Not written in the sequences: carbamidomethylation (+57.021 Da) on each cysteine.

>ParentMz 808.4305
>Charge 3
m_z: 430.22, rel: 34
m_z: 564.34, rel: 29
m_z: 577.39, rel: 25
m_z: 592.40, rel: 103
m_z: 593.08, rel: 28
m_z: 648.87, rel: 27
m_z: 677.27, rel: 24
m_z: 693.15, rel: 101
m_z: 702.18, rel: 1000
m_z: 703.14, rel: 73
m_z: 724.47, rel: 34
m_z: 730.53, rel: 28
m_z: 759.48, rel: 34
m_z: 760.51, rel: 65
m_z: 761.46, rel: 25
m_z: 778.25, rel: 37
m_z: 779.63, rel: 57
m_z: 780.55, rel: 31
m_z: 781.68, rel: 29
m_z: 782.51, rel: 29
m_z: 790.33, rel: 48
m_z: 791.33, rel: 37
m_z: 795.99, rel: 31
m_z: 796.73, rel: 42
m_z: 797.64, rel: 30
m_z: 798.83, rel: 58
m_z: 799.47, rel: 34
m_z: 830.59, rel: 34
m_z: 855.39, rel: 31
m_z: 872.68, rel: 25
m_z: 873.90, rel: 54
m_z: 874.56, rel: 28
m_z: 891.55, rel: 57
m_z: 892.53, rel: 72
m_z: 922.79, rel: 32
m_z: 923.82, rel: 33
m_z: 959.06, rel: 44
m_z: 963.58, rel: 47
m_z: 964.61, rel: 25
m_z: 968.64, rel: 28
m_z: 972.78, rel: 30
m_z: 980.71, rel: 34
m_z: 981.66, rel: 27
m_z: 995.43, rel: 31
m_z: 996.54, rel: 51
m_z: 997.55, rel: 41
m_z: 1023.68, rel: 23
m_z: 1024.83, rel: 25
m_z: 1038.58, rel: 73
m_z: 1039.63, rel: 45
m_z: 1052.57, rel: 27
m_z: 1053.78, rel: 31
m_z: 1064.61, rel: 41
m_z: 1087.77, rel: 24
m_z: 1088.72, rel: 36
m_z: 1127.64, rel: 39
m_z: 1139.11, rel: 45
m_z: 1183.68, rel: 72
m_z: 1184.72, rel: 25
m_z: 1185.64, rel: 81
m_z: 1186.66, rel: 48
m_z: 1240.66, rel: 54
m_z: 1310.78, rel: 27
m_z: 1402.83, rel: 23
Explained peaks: {"y12++": 592.40, "b12+": 1240.66, "y19++": 959.06, "b11+": 1127.64, "b8+": 778.25, "y7+": 759.48, "y8+": 830.59, "b6+": 564.34, "y14++": 730.53, "y13++": 648.87, "b7+": 677.27}
Rank 1: GYQSAGLTSVYIPANAASALLDIK (strong, 90%)
Chemical formula: C109H175N27O35 | Monoisotopic mass: 2422.2744 Da | Precursor error: -1.9 ppm | Explained intensity: 13% | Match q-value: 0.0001

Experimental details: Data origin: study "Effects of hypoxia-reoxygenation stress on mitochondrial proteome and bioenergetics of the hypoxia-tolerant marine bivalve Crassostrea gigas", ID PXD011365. The sample was taken from Magallana gigas. Sample details: material: gill mitochondria; extract: phosphoprotein-enriched mitochondrial proteins. Digestion protease: trypsin. Low-resolution MS/MS; allow 0.5 m/z on fragment masses.